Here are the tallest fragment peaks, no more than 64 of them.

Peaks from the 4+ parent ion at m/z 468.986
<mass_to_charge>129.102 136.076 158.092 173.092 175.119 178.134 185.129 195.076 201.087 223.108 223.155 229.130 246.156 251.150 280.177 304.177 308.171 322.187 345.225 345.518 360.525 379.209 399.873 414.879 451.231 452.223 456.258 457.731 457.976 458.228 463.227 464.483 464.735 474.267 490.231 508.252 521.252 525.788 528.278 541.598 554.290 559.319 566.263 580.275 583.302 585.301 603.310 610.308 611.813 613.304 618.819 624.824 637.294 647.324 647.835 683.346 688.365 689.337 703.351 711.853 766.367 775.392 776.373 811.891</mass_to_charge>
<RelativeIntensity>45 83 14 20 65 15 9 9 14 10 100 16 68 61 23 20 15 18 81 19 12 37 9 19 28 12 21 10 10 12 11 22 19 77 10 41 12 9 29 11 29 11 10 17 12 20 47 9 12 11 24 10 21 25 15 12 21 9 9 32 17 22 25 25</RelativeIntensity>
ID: HIAEE(+57.02)ADRKYEEVAR
Match confidence: 45%
Other possibilities: HIAE(+57.02)EADRKYEEVAR (confidence 20%); HIAEEAD(+57.02)RKYEEVAR (confidence 5%)
Localization is not certain.
Neutral mass: 1871.915 Da
Explained peaks for the leading candidate:
ion	m/z
immonium Y	136.076
y1-NH3	158.092
internal AE-CO	173.092
y1	175.119
internal IA	185.129
internal AE	201.087
a2	223.155
y2-NH3	229.130
y2	246.156
b2	251.150
b3-H2O	304.177
b3	322.187
y3	345.225
b4	451.231
y4-H2O	456.258
prec-H2O⁴⁺	464.483
prec-H2O⁴⁺+i	464.735
y4	474.267
b8²⁺	490.231
y8²⁺	525.788
y13³⁺	541.598
y9²⁺	583.302
y5-H2O	585.301
y5	603.310
y10-NH3²⁺	610.308
y10²⁺	618.819
b5	637.294
y11²⁺	711.853
y6	766.367
y12²⁺	776.373
y13²⁺	811.891

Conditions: The biological material was derived from Homo sapiens. Sample conditions: material: cell-derived xenograft tumor; extract: HA-agarose immunoprecipitate, tryptic digest. The peptides come from proteins digested with trypsin. Instrument = Q Exactive HF; fragmentation = HCD.